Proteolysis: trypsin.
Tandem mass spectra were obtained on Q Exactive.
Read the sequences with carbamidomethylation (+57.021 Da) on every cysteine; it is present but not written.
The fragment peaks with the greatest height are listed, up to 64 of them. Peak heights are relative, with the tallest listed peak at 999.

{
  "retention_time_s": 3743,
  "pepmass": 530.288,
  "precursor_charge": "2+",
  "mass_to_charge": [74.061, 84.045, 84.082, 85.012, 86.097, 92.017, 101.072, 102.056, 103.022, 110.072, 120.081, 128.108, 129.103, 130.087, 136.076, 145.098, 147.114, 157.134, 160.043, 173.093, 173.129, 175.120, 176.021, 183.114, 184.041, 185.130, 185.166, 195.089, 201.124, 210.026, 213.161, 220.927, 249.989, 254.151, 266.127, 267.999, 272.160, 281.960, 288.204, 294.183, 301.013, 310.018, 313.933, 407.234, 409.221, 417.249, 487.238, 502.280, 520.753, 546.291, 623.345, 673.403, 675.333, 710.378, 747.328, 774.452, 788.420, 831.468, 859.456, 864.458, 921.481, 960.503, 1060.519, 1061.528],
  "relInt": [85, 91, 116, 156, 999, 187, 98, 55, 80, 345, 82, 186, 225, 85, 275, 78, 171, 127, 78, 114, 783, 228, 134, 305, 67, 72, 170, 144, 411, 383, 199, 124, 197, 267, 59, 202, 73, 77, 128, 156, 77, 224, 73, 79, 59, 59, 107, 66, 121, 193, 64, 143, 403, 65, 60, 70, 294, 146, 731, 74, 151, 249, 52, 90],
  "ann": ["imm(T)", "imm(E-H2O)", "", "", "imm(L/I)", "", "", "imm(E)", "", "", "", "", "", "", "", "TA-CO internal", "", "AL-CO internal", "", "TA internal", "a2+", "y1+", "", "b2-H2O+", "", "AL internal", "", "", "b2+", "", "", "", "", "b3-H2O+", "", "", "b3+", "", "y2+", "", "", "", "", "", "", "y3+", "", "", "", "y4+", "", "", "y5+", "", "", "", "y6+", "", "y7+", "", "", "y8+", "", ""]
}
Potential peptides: {"VTALEEEIR": 0.99}
Mods: none | Elemental formula: C45H78N12O17 | Intensity explained: 50% | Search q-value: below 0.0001 | Order not shown by the fragments: none